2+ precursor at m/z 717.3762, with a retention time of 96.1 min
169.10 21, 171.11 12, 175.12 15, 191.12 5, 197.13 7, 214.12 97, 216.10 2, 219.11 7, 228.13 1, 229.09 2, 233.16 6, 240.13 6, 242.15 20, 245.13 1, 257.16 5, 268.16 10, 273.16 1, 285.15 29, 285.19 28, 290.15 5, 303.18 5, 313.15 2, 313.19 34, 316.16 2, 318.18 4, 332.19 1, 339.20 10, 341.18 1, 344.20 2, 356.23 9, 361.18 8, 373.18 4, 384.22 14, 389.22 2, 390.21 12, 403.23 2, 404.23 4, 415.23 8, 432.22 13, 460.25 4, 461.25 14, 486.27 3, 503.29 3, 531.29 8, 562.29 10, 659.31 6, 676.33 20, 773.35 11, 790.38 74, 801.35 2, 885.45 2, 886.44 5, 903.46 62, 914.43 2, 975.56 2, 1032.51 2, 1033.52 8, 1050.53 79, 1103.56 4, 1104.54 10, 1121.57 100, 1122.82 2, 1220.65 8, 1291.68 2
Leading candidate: AAAVAFINNTASQR
Match probability: 99%
Mods: none
Chemical formula: C61H100N20O20
Error: -3.1 ppm
Intensity explained: 80%
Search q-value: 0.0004
Observed mass: 1432.738 Da
Peak assignments: {"171.11": "AV internal", "175.12": "y1", "191.12": "AF-CO internal", "214.12": "b3", "216.10": "NT internal", "219.11": "AF internal", "228.13": "IN internal", "229.09": "NN internal", "242.15": "AAV internal", "285.19": "a4", "303.18": "y2", "313.19": "b4", "318.18": "VAF internal", "332.19": "AFI internal", "356.23": "a5", "373.18": "y3-NH3", "384.22": "b5", "389.22": "AVAF internal", "390.21": "y3", "461.25": "y4", "503.29": "a6", "531.29": "b6", "562.29": "y5", "659.31": "y6-NH3", "676.33": "y6", "773.35": "y7-NH3", "790.38": "y7", "885.45": "y8-H2O", "886.44": "y8-NH3", "903.46": "y8", "1050.53": "y9", "1103.56": "y10-H2O", "1104.54": "y10-NH3", "1121.57": "y10", "1291.68": "y12"}

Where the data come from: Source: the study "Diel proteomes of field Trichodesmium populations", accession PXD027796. Field populations of the nitrogen-fixing cyanobacterium Trichodesmium were sampled over a diel cycle in the subtropical Atlantic to follow day-night oscillations of the proteome. Colonies were collected in biological triplicate at several time points, and the study asks how photosynthesis and nitrogen fixation can occur together during the day. The sample: organism: Trichodesmium; material: colonies of mixed morphology; setting: open ocean surface, subtropical Atlantic; extract: SDS protein extract, tryptic digest. enzyme=trypsin. Mass spectrometer used: Q Exactive HF.